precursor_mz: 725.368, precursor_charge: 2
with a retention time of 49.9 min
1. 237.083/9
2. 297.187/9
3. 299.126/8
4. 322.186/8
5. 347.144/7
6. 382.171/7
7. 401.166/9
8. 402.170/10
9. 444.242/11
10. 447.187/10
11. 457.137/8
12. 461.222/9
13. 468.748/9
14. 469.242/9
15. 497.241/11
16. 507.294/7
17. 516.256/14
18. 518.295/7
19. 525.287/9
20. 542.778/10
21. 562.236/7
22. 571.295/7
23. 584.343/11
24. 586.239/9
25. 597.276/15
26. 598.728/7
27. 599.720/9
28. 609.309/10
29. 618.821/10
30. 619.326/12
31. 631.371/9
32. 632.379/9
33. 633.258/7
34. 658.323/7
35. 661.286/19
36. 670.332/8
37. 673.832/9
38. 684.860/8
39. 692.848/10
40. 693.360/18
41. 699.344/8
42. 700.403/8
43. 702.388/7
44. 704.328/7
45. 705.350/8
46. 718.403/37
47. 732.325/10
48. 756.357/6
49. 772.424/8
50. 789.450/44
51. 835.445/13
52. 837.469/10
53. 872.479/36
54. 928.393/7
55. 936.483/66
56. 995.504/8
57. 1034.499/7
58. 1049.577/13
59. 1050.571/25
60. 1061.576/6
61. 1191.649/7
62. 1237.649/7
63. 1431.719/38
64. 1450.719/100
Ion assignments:
y5 518.295
y6 +L 631.371
y7 +S 718.403
y8 +A 789.450
y9 +M(+15.99) 936.483
y9++ 468.748
y10 +L 1049.577
y10++ 525.287
b4 401.166
b6 +LM(+15.99) 661.286
b7 +A 732.325
y4-NH3 444.242
y7-H2O 700.403
y8-NH3 772.424
y9-CH4SO 872.479
y12-H2O++ 609.309
a7 704.328
Top hit: VDGELM(+15.99)ASLGNSIK
P(correct): 90%
Other candidates: n/a
Theoretical neutral mass: 1448.7181 Da
Intensity explained: 36%
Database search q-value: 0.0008
Measured neutral mass: 1448.721 Da
Order taken from the database: V1-E4, G10-K14

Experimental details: The analysed material came from Flavobacterium johnsoniae. Sample details: medium: CYE medium. Digested with trypsin. The experiment used timsTOF Pro as its mass spectrometer.